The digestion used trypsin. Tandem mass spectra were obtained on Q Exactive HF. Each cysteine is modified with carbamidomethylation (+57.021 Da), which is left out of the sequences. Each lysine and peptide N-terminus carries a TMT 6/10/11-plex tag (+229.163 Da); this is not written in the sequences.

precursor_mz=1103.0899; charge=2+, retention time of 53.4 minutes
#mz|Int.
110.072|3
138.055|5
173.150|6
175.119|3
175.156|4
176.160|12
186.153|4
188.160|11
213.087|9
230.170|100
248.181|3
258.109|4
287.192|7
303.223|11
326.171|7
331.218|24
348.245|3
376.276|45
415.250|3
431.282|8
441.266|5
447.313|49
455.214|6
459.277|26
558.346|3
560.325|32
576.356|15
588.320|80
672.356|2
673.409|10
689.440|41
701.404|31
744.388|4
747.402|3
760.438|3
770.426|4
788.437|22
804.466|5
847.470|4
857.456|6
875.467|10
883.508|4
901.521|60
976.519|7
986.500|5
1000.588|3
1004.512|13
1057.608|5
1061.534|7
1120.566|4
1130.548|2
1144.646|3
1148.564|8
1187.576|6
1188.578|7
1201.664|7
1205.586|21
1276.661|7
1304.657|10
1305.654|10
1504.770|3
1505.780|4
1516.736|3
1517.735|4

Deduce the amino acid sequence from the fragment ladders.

Precursor: m/z 1103.0899; charge: 2+; neutral mass: 2204.165 Da.

In the y series, reading runs from the C-terminus and begins at water plus a proton (19.018):
y1 376.276: +357.258 = K(+229.16)
y2 447.313: +71.037 = A
y3 576.356: +129.043 = E
y4 689.440: +113.084 = L/I
y5 804.466: +115.026 = D
y6 901.521: +97.055 = P
y7 1000.588: +99.067 = V
y8 1057.608: +57.020 = G
y9 1144.646: +87.038 = S
y10 1201.664: +57.018 = G
y? 1504.770: +303.106 = a gap, left open
Whole peptide (MH+) minus the last y ion: 700.40 = a gap, left open

From a start of one proton (1.007), the b ions read from the N-terminal end:
b1 331.218: +330.211 = T with the terminal +229.16
b2 459.277: +128.059 = Q
b3 588.320: +129.043 = E
b4 701.404: +113.084 = L/I
b5 788.437: +87.033 = S
b6 875.467: +87.030 = S
b7 1004.512: +129.045 = E
b8 1061.534: +57.022 = G
b9 1148.564: +87.030 = S
b10 1205.586: +57.022 = G
b11 1304.657: +99.071 = V
b13 1516.736: +212.079 = a mass that would fit D + P

The peptide matched here is TQEISSEGSGVPDLEAK; its mass is calculated as 2204.158 Da. The mass differences alone cannot distinguish L from I.

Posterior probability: 99%
Explained peaks:
  376.276 y1
  447.313 y2
  576.356 y3
  689.440 y4
  804.466 y5
  901.521 y6
  1000.588 y7
  1057.608 y8
  1144.646 y9
  1201.664 y10
  1504.770 y13
  331.218 b1
  459.277 b2
  588.320 b3
  701.404 b4
  788.437 b5
  875.467 b6
  1004.512 b7
  1061.534 b8
  1148.564 b9
  1205.586 b10
  1304.657 b11
  1516.736 b13
  558.346 y3-18
  883.508 y6-18
  441.266 b2-18
  770.426 b5-18
  857.456 b6-18
  986.500 b7-18
  1130.548 b9-18
  1187.576 b10-18
  303.223 a1
  431.282 a2
  560.325 a3
  673.409 a4
  760.438 a5
  847.470 a6
  976.519 a7
  1120.566 a9
  1276.661 a11
  213.087 internal-PD
  258.109 internal-QE
  326.171 internal-PDL
  455.214 internal-PDLE
  230.170 tag ion
  1188.578 b10-18 M+1
  1305.654 b11 M+1
  1505.780 y13 M+1
  1517.735 b13 M+1